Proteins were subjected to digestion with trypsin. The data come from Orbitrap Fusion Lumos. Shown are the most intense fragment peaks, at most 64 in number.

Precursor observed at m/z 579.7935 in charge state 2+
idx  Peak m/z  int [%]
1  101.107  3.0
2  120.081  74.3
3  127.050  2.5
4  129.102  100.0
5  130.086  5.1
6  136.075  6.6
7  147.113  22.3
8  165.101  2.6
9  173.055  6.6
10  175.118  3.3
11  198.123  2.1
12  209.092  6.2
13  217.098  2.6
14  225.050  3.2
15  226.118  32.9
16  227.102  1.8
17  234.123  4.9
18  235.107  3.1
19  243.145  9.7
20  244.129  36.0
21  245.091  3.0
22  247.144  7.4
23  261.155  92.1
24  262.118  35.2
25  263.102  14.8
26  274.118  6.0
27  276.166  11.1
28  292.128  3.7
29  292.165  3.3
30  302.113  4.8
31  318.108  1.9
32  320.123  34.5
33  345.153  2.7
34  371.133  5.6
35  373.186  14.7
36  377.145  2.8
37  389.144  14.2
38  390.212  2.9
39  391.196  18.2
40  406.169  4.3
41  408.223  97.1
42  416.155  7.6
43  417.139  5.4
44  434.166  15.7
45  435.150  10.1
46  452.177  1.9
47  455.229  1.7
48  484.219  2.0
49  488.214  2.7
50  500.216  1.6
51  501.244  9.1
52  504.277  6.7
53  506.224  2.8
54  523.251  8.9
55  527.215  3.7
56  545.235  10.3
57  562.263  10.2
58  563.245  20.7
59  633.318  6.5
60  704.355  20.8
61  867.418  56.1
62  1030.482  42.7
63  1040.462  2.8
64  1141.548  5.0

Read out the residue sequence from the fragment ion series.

From precursor m/z 579.7935 and charge 2+, the neutral mass comes to 1157.572 Da.

y series, C-terminal residue first, counted from water plus a proton (19.018):
y1 175.118: +156.100 = R
y2 276.166: +101.048 = T
y4 504.277: +228.111 = a gap that could be D + L/I, or E + V, or M + P
y5 633.318: +129.041 = E
y6 704.355: +71.037 = A
y7 867.418: +163.063 = Y
y8 1030.482: +163.064 = Y
Final y -> MH+: 128.10 = K

b ions: N-terminus first, starting mass one proton (1.007):
b2 292.165: +291.158 = a gap that could be K + Y
b3 455.229: +163.064 = Y

The steps fix KYYAE[gap 228.111]TR, where a mass stands for residues that they leave open.

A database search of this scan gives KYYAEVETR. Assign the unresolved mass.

The gap of 228.111 is VE, calculated 228.111.
Whole peptide: calculated 1157.572 Da, measured 1157.572.

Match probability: 99%
Ions assigned:
867.418	y7
1030.482	y8
244.129	y4-NH3 2+
704.355	y6
276.166	y2
504.277	y4
136.075	immonium Y
633.318	y5
527.215	internal YYAE
292.165	b2
175.118	y1
101.107	a1
484.219	b8-NH3 2+
455.229	b3